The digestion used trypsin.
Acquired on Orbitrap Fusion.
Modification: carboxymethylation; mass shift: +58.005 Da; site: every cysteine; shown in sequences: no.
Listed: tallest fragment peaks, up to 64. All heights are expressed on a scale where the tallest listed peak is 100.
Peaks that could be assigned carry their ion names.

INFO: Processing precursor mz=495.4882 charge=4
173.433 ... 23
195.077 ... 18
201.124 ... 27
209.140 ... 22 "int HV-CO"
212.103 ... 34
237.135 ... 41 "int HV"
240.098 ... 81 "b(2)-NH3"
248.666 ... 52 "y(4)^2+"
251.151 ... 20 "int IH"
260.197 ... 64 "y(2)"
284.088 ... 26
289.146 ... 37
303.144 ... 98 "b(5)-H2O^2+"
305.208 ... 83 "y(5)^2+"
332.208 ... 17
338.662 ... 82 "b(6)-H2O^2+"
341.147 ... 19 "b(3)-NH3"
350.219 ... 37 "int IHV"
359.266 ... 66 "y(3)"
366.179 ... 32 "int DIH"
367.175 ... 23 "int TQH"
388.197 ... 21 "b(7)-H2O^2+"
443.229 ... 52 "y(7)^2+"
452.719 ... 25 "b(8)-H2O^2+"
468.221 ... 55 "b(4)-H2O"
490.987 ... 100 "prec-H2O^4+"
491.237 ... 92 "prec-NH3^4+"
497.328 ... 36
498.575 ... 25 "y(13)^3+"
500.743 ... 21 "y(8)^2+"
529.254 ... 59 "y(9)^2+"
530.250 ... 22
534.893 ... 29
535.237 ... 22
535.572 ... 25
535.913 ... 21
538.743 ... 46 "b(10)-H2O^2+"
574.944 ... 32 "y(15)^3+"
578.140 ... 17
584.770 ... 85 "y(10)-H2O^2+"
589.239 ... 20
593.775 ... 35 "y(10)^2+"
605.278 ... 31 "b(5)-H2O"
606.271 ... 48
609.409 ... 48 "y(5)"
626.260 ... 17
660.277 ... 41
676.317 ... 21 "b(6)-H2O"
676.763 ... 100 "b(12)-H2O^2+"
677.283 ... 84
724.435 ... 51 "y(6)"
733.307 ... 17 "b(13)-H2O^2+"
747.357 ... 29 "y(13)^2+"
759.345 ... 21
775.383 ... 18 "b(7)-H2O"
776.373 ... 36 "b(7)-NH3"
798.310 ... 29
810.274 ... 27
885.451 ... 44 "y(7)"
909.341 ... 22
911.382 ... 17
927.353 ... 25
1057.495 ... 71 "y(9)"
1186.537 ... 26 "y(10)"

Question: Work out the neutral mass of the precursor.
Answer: Applying (m/z − 1.00728) × 4 yields 1977.924 Da.

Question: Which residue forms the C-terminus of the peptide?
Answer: Lysine [K].

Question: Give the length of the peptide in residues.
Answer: 17 amino acid residues.

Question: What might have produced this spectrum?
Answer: QQTQHAVEGDCDIHVLK
Estimated confidence: very high